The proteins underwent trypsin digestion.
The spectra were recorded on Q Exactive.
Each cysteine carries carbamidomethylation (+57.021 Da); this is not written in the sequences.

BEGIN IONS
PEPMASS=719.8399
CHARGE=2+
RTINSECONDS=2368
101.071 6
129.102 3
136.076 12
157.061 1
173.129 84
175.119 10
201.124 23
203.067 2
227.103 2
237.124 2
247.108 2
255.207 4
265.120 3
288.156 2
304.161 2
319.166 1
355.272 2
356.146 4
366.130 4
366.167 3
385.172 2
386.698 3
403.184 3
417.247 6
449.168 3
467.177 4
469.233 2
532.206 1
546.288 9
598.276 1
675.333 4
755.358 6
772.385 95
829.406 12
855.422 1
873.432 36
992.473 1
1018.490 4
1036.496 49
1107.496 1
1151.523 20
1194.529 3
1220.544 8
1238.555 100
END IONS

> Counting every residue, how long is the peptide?
Length: 12 residues.

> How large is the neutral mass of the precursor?
Mass (neutral) 1437.665 Da, computed as (m/z − 1.00728) × 2.

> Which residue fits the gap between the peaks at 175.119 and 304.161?
The residue mass of glutamate (E) is 129.043, which matches the gap of 129.042.

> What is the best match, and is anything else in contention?
TVSDYTPEEIER, 99%

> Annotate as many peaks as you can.
136.076 Imm-Y, 173.129 a2+, 175.119 y1+, 201.124 b2+, 203.067 internal-SD, 227.103 internal-PE, 237.124 internal-YT-CO, 247.108 internal-YT-H2O, 265.120 internal-YT, 288.156 b3+, 304.161 y2+, 356.146 internal-PEE, 366.130 internal-SDY, 385.172 b4-H2O+, 386.698 y6++, 403.184 b4+, 417.247 y3+, 467.177 internal-SDYT, 469.233 internal-PEEI, 546.288 y4+, 598.276 internal-PEEIE, 675.333 y5+, 755.358 y6-NH3+, 772.385 y6+, 855.422 y7-H2O+, 873.432 y7+, 1018.490 y8-H2O+, 1036.496 y8+, 1151.523 y9+, 1220.544 y10-H2O+, 1238.555 y10+

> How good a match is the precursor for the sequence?
That is an error of +2.0 ppm, since the calculated m/z is 719.8385.

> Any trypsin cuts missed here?
None were missed.

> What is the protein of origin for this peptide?
Elongation factor G (fusA, A0A0B7GUM4, Treponema phagedenis), residues 46 to 57.

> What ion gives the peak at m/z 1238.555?
You are looking at y10+ at m/z 1238.555, which corresponds to the last 10 residues (SDYTPEEIER), charge 1+.